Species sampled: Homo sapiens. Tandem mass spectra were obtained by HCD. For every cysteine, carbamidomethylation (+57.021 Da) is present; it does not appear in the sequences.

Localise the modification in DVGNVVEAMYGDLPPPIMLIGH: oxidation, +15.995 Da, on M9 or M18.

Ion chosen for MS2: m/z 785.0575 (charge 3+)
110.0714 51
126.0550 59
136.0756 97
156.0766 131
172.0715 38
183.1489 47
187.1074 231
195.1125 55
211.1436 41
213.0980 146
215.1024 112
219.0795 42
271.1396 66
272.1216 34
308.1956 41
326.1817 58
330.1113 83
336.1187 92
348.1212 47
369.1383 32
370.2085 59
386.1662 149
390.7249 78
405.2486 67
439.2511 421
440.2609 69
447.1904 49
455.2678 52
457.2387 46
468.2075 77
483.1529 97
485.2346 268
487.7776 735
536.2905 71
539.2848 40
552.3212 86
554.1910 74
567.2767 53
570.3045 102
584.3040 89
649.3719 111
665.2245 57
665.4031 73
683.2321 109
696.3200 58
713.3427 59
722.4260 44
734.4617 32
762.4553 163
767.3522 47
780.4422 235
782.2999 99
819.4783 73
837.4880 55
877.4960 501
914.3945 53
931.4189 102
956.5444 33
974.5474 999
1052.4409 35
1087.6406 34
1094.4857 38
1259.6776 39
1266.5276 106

The signal assigned to y9++ at 487.7776, y8 at 877.4960 and y9 at 974.5474 is compatible with M9 and not with M18. It sits on M9: DVGNVVEAM[+15.9949]YGDLPPPIMLIGH.

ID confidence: 0.99
Peak assignments: 110.0714 H immonium, 136.0756 Y immonium, 156.0766 y1, 172.0715 int GN, 183.1489 int LP-CO, 187.1074 a2, 195.1125 int PP, 211.1436 int LP, 213.0980 y2, 215.1024 b2, 219.0795 int AM[+15.9949], 271.1396 int VGN, 272.1216 b3, 308.1956 int LPP, 326.1817 y3, 330.1113 int EAM[+15.9949]-H2O, 336.1187 int YGD, 348.1212 int EAM[+15.9949], 369.1383 b4-NH3, 370.2085 int VGNV, 386.1662 b4, 390.7249 y7++, 405.2486 int LPPP, 439.2511 y8++, 447.1904 int VEAM[+15.9949], 455.2678 int PIML, 457.2387 a5, 468.2075 b5-NH3, 483.1529 int M[+15.9949]YGD, 485.2346 b5, 487.7776 y9++, 536.2905 int PPPIM, 552.3212 int PPIML, 567.2767 b6-NH3, 570.3045 y5, 584.3040 b6, 649.3719 int PPPIML, 665.4031 int PPIMLI, 696.3200 b7-NH3, 713.3427 b7, 767.3522 b8-NH3, 780.4422 y7, 877.4960 y8, 914.3945 b9-NH3, 931.4189 b9, 974.5474 y9, 1087.6406 y10, 1094.4857 b10, 1259.6776 y12, 1266.5276 b12